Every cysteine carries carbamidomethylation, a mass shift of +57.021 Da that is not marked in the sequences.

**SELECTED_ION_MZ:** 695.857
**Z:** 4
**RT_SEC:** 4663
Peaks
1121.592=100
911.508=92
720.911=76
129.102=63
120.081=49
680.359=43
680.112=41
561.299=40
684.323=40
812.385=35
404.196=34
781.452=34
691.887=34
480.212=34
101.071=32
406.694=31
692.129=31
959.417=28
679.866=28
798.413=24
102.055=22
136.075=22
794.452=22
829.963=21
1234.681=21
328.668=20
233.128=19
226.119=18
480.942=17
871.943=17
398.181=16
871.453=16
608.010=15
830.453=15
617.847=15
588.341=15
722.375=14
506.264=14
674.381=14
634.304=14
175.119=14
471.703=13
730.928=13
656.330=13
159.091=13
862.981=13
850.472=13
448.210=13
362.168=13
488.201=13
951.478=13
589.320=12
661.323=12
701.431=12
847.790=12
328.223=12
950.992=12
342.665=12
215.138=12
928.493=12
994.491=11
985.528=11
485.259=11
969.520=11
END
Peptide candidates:
- NRCGPVQM(+15.99)PYTLLLPSSKEGLTFR: high, 90%
Molecular formula: C122H198N34O36S2; Explained intensity: 53%; Bond coverage: 13 of 23; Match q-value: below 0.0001; Order not fixed by the main ion series: N1-G4, P5-V6, P15-S17, E19-F23
Peak labels: y1 = 175.119, y6 = 722.375, y7 = 850.472, y10 = 1121.592, y10++ = 561.299, y11 = 1234.681, y11++ = 617.847, y12++ = 674.381, y13++ = 730.928, y14++ = 781.452, y15++ = 862.981, y16++ = 911.508, y16+++ = 608.010, b4 = 488.201, b6 = 684.323, b6++ = 342.665, b7 = 812.385, b7++ = 406.694, b8 = 959.417, b8++ = 480.212, b7-NH3++ = 398.181, b8-NH3++ = 471.703, a6 = 656.330, internal-TL = 215.138, internal-TLL = 328.223, internal-PYT = 362.168, internal-PYTLL = 588.341, imm Q = 101.071, imm E = 102.055, imm F = 120.081, imm Y = 136.075

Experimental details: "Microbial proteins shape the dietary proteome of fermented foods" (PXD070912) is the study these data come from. The sample: material: tempeh; extract: SDS lysate, S-Trap tryptic peptides. The proteins had been digested by trypsin. Setup: Orbitrap Exploris 480, HCD.